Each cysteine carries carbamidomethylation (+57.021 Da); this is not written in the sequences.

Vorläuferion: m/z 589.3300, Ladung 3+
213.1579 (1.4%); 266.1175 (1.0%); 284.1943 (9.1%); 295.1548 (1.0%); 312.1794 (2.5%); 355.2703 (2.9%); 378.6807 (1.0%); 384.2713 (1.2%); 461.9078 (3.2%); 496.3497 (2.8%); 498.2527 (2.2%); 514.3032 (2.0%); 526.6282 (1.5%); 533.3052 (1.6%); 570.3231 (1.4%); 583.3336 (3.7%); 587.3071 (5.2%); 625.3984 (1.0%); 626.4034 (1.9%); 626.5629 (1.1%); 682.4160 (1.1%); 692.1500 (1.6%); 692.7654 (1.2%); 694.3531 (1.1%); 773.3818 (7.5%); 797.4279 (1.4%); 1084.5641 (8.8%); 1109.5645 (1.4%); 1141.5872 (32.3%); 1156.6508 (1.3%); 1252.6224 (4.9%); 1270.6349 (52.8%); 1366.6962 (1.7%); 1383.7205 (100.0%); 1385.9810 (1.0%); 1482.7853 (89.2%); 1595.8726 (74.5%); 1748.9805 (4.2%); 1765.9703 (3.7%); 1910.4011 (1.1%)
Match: GLLVLEGPK(+86.04)WFQHR, good
Mods: hydroxyisobutyrylation on K9
Elemental formula: C84H128N22O20
Precursor mass error: +0.4 ppm
Share of listed intensity explained: 93%
Cleavages seen: 10 of 13
Organism: Mus musculus
Precursor neutral mass: 1764.968 Da
Residues the ladder does not order: P8-K9, F11-Q12, H13-R14
Fragment matches:
| m/z | ion |
|---|---|
| 312.1794 | y2+ +HR |
| 587.3071 | y4+ +FQ |
| 773.3818 | y5+ +W |
| 1084.5641 | y7+ +PK(+86.04) |
| 1141.5872 | y8+ +G |
| 1270.6349 | y9+ +E |
| 1383.7205 | y10+ +L |
| 1482.7853 | y11+ +V |
| 1595.8726 | y12+ +L |
| 570.3231 | y13+++ +L |
| 284.1943 | b3+ +GLL |
| 496.3497 | b5+ +VL |
| 625.3984 | b6+ +E |
| 682.4160 | b7+ +G |
| 295.1548 | y2-NH3+ |
| 378.6807 | y5-NH3++ |
| 1252.6224 | y9-H2O+ |
| 1366.6962 | y10-NH3+ |
| 583.3336 | prec-H2O+++ |
| 1765.9703 | prec+ |
| 213.1579 | int. LV |
| 498.2527 | int. EGPK(+86.04) |

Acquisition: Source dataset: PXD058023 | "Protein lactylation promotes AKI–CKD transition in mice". The sample derives from Mus musculus. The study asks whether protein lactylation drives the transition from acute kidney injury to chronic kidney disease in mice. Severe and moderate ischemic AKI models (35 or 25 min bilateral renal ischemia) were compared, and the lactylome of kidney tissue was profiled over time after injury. Recorded for this sample: material: kidney. Enzyme: trypsin. Data acquired on timsTOF Pro. Where isotope peaks gave a fragment's charge, it was converted to its singly charged m/z.